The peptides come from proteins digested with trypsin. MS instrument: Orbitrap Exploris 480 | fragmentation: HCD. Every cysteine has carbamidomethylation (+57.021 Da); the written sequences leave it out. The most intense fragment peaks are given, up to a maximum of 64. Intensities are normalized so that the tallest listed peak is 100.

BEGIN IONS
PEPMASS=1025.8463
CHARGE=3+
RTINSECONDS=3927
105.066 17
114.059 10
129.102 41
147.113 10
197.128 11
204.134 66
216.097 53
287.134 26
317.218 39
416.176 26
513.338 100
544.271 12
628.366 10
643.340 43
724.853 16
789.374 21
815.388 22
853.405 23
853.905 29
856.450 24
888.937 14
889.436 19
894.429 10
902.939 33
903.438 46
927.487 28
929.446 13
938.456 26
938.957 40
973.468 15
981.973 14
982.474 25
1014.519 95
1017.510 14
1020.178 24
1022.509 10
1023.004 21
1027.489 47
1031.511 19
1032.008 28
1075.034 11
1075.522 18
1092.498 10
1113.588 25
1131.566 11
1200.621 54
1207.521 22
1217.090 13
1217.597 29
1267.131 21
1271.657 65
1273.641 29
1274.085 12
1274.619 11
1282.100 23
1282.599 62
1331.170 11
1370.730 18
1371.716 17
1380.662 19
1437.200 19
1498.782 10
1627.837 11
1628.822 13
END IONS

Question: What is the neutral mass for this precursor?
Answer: 3074.517 Da, found by subtracting 1.00728 from the m/z and multiplying the difference by 3.

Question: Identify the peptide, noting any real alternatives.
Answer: SQAEKVGDNYDKIEQVASVSANNDPVIGK
Certainty: 99%

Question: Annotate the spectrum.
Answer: 513.338 [y5] | 1014.519 [y10] | 204.134 [y2] | 1271.657 [y13] | 1282.599 [b24²⁺ isotope] | 1200.621 [y12] | 216.097 [b2] | 903.438 [b16²⁺ isotope] | 643.340 [b6] | 129.102 [y1-H2O] | 938.957 [b17²⁺ isotope] | 317.218 [y3] | 902.939 [b16²⁺] | 1217.597 [y23²⁺ isotope] | 853.905 [b15²⁺ isotope] | 1032.008 [b19²⁺ isotope] | 927.487 [y9] | 416.176 [b4] | 938.456 [b17²⁺] | 287.134 [b3] | 982.474 [b18²⁺ isotope] | 1113.588 [y11] | 856.450 [y8] | 1020.178 [precursor-NH3³⁺] | 1282.100 [b24²⁺] | 853.405 [b15²⁺] | 1207.521 [b11] | 815.388 [b8] | 1023.004 [b19-H2O²⁺ isotope] | 789.374 [b14²⁺] | 1031.511 [b19²⁺] | 1370.730 [y14] | 724.853 [b13²⁺] | 973.468 [b18-NH3²⁺] | 981.973 [b18²⁺] | 1217.090 [y23²⁺] | 544.271 [b5] | 197.128 [internal PV] | 1627.837 [y16] | 147.113 [y1] | 1498.782 [y15] | 1022.509 [b19-H2O²⁺] | 894.429 [b16-NH3²⁺] | 1092.498 [b10] | 628.366 [y6]

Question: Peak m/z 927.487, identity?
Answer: m/z: 927.487 | Ion: y9 | Description: the last 9 residues (ANNDPVIGK), charge 1+